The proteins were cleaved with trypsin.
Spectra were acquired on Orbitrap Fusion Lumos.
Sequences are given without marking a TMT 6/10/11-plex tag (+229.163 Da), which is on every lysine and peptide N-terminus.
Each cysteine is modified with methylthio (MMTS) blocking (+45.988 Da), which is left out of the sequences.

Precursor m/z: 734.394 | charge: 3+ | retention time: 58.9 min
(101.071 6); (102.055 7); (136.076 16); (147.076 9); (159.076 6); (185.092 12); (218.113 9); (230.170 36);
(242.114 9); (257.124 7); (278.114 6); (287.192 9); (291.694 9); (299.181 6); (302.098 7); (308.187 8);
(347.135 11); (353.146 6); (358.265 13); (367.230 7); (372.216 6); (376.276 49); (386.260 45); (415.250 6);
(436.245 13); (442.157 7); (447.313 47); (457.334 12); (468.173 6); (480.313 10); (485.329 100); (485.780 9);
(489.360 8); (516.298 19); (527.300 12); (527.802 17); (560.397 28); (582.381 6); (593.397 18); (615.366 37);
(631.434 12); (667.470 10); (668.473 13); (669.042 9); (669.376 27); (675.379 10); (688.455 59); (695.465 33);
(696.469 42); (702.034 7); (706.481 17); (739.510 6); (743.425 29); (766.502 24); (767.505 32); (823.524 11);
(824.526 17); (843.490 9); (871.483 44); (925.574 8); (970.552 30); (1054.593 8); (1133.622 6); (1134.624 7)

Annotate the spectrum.
  101.07 immonium Q
  136.08 immonium Y
  230.17 intact tag
  287.19 b1
  358.27 y1-H2O
  376.28 y1
  415.25 b2
  447.31 y2
  516.30 b3
  560.40 y3
  615.37 b4
  631.43 y4
  688.46 y5
  743.43 b5
  843.49 a6
  871.48 b6
  970.55 b7
  1133.62 b8
  1134.62 b8 iso1

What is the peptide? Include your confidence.
GQTVQQVYNS[Phospho]VGALAK (fairly high); alternatively GQTVQQVY[Phospho]NSVGALAK (very low)
These differ only in where the modification sits.

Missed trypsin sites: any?
None were missed.

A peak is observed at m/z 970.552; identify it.
m/z 970.552 is b7: the first 7 residues (GQTVQQV), charge 1+.

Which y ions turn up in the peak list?
y1, y2, y3, y4 and y5.

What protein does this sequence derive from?
Myosin-4 (Myh4, Q5SX39), residues 417 to 432; number of other genes with the same peptide: 1.